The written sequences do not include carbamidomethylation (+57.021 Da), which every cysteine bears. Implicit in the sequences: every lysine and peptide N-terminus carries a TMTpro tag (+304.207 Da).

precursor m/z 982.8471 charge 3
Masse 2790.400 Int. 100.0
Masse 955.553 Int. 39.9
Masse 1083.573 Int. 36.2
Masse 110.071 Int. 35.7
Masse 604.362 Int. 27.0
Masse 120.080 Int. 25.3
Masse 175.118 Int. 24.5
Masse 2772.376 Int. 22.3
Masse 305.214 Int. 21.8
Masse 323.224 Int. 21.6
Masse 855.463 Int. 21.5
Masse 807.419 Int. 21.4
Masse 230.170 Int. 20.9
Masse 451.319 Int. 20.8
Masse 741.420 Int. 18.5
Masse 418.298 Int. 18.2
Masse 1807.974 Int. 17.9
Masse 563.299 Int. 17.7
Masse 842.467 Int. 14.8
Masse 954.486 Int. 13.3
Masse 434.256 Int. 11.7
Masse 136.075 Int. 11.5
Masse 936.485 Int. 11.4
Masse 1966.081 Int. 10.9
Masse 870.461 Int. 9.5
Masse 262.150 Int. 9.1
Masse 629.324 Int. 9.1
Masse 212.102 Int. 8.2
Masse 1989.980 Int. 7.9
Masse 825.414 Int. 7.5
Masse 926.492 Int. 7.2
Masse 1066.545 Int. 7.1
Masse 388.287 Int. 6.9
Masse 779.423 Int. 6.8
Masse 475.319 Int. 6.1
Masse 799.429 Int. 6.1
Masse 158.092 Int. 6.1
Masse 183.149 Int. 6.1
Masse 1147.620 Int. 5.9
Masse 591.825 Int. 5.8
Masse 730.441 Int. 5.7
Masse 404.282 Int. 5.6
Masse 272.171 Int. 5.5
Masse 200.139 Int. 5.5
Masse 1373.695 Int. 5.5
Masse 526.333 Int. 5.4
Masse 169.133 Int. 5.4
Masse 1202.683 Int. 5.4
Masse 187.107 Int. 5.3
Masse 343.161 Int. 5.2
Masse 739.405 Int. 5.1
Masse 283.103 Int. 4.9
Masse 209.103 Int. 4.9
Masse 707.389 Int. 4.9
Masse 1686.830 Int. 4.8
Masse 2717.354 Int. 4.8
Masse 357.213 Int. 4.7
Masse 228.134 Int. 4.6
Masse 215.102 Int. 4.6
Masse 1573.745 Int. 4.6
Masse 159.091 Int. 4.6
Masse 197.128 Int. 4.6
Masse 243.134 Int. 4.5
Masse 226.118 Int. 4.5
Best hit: GPSIALDTACSSSLLALQNAYQAIR and a sodium ion in place of a proton (+21.982 Da), position not fixed by the fragments
Probability: 0.40
Other possibilities: another sequence or form [0.60]
Neutral mass: 2945.519 Da
Matched peaks:
175.118  y1
1147.620  y10
730.441  b5
1573.745  b13
1686.830  b14
158.092  y1-NH3
136.075  imm(Y)
305.214  tag ion

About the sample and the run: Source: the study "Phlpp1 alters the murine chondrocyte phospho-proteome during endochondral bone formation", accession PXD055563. The biological material was derived from Mus musculus. Sample details: material: chondrocytes; extract: total protein (unenriched); fraction: 12. Cleaved with trypsin. For these measurements the instrument was Orbitrap Fusion Lumos.